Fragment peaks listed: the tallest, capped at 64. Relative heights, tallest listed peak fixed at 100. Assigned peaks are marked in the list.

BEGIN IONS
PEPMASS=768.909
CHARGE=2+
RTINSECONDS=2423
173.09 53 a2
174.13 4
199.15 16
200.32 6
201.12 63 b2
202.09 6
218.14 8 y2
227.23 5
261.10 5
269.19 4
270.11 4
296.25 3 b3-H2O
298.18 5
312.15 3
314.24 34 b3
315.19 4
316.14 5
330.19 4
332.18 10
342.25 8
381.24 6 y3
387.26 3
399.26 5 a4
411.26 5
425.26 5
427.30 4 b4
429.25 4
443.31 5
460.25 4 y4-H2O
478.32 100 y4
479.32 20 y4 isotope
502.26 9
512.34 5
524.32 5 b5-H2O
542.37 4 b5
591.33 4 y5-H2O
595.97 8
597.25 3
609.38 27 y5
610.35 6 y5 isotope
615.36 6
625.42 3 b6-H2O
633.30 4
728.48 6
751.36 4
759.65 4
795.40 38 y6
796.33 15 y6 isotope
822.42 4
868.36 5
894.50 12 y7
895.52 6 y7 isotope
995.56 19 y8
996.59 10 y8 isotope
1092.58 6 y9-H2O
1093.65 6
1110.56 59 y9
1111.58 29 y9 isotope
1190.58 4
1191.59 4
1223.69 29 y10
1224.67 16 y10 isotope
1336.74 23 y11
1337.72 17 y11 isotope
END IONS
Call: TVLIDTVWMPYAK (99%)
Modifications: none | Elemental formula: C73H113N15O19S | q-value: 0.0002 | Stretches of unproven order: T1-V2, A12-K13

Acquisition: Sample conditions: organism: enrichment culture (Acetobacterium wieringae and Comamonas sp.); material: cells; medium: H2/bicarbonate minimal medium; treatment: no isoprene; time: 10 days. Proteolysis: trypsin. Instrument: Orbitrap Fusion Lumos, HCD. Fragments were measured at unit resolution, so match them within 0.5 m/z.